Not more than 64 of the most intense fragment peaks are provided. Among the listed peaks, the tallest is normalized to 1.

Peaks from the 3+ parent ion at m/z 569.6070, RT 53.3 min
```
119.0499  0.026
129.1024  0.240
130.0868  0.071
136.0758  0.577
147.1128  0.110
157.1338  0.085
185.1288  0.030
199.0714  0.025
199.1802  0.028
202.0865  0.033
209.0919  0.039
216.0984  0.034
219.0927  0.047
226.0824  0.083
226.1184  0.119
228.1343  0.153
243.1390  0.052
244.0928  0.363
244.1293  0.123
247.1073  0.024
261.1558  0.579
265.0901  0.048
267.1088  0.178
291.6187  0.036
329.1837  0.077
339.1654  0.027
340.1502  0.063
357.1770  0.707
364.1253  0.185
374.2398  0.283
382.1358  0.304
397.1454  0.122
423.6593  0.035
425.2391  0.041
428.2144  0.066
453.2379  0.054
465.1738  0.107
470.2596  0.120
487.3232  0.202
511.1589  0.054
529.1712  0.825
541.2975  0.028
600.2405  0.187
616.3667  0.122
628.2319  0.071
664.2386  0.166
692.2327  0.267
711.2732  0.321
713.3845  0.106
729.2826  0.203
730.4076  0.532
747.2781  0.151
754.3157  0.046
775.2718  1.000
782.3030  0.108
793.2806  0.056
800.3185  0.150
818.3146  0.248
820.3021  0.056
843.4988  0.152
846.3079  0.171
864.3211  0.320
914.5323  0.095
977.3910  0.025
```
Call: HEDM[+15.9949]YTAINELINK
Probability: 0.99
PTMs: oxidation on M4; Molecular formula: C73H115N19O26S; Monoisotopic mass: 1705.7981 Da; Precursor mass error: +0.6 ppm; Explained intensity: 83%; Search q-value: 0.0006
Ions assigned: y1-H2O (129.1024), y1-NH3 (130.0868), immonium Y (136.0758), y1 (147.1128), internal AI-CO (157.1338), internal AI (185.1288), internal NE-CO (216.0984), internal NE-H2O (226.0824), internal IN (228.1343), internal NE (244.0928), y2-NH3 (244.1293), y2 (261.1558), b4(2+) (265.0901), b2 (267.1088), internal INE-H2O (339.1654), internal INE (357.1770), b3-H2O (364.1253), y3 (374.2398), b3 (382.1358), b6(2+) (397.1454), b7-H2O(2+) (423.6593), internal AINE (428.2144), b4-CH4SO (465.1738), internal INEL (470.2596), y4 (487.3232), b4-H2O (511.1589), b4 (529.1712), y5 (616.3667), b5-CH4SO (628.2319), a5 (664.2386), b5 (692.2327), y6-NH3 (713.3845), b6-CH4SO (729.2826), y6 (730.4076), b6-H2O (775.2718), b6 (793.2806), b7-CH4SO (800.3185), y7 (843.4988), b7-H2O (846.3079), b7 (864.3211), y8 (914.5323)

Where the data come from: Sample conditions: organism: Bacillus sp. Protein digestion was performed with trypsin.